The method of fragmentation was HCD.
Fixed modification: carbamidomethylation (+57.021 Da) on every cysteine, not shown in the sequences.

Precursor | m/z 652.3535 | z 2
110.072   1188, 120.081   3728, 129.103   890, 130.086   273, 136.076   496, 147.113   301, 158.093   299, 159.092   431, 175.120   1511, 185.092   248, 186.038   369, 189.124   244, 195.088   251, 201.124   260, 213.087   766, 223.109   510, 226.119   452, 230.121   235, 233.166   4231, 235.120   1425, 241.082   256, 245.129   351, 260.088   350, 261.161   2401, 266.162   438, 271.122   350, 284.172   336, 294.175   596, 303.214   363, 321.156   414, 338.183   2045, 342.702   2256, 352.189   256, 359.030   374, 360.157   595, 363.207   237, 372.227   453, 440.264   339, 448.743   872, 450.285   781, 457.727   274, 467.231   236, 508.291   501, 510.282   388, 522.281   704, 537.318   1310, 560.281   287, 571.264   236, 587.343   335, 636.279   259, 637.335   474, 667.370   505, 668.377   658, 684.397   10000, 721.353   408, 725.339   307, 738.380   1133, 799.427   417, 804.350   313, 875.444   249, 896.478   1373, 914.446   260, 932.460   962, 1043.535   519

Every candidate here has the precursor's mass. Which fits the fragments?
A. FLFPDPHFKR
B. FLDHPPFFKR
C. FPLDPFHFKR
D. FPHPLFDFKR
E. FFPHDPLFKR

Select A (FLFPDPHFKR). The matched b and y ions number 11 for A, 6 for B, 5 for C, 4 for D and 3 for E.

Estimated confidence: firm
Fragment ions:
y1: 175.120
y2: 303.214
y3: 450.285
y4: 587.343
y5: 684.397
y5^2: 342.702
y6: 799.427
y7: 896.478
y7^2: 448.743
y8^2: 522.281
b2: 261.161
y1-17: 158.093
y5-17: 667.370
a2: 233.166
PD-28 internal: 185.092
PD internal: 213.087
PH internal: 235.120
FP internal: 245.129
FPD internal: 360.157
PHFK internal: 510.282
imm H: 110.072
imm F: 120.081